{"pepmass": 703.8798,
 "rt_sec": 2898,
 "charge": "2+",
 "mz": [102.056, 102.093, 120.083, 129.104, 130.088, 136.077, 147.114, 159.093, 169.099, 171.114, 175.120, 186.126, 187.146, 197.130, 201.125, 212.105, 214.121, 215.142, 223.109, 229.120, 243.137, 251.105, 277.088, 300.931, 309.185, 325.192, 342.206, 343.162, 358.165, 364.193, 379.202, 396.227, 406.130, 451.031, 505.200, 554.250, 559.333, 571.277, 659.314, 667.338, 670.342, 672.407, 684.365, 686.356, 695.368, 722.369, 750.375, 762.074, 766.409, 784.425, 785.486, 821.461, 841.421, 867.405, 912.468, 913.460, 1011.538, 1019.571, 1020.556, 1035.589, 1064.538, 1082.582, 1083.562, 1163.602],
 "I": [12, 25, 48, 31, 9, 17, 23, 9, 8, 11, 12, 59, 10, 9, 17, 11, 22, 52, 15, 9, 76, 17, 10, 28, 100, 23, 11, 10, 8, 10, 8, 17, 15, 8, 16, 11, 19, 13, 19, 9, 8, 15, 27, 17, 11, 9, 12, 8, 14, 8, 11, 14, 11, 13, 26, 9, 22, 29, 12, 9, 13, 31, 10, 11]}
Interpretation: NPIAVAEALSHER (strong, 90%)
Molecular formula: C60H99N19O20
Bond coverage: 8 of 12
Measured neutral mass: 1405.745 Da
Order taken from the database: N1-P2, L9-E12
Matched peaks: 102.056: imm. E; 175.120: y1; 212.105: b2; 325.192: b3; 379.202: b4-NH3; 396.227: b4; 695.368: b7; 766.409: b8; 841.421: y7; 912.468: y8; 1011.538: y9; 1064.538: y10-H2O; 1082.582: y10

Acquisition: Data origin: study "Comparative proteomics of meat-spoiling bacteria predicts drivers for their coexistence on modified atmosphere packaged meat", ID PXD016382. Conditions of this sample: material: bacterial cells; medium: meat simulation medium; time: exponential growth phase. Digested with trypsin. Fragmentation by HCD; spectra measured on Q Exactive HF-X.